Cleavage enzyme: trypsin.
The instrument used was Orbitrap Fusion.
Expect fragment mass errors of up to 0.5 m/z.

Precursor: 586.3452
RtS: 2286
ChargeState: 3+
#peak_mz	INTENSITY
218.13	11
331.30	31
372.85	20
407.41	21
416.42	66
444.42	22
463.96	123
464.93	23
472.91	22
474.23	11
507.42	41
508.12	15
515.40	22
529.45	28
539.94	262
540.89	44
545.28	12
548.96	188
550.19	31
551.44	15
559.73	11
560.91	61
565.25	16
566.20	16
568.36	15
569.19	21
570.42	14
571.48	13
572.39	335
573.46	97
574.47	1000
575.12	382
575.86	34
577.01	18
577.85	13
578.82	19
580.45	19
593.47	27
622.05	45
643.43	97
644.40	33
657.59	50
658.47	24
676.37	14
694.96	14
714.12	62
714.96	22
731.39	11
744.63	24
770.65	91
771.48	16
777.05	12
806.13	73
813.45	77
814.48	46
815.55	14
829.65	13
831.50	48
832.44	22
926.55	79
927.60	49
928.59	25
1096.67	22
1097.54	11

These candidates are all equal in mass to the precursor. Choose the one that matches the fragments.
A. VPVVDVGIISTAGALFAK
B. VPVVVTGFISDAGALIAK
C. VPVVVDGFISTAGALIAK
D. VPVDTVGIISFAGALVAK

(C)
For the b and y ions, the match counts are 5 for A, 8 for B, 16 for C and 5 for D.

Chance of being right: 99%
Annotated peaks: y12 2+ 574.47, y6 572.39, b11-H2O 2+ 548.96, b9 2+ or y10-H2O 2+ 463.96, y7 643.43, y6 isotope 573.46, b16 2+ 770.65, b9 926.55, b8 813.45, b17 2+ 806.13, y9 2+ 416.42, b15 2+ 714.12, b14 2+ 657.59, y9 831.50, b13 2+ 622.05, b10 2+ 507.42, y7 isotope 644.40, y3 331.30, b12 2+ 593.47, y5 515.40, y9 isotope 832.44, y4 444.42, y10 2+ 472.91, b11-H2O 1096.67, b11-H2O isotope 1097.54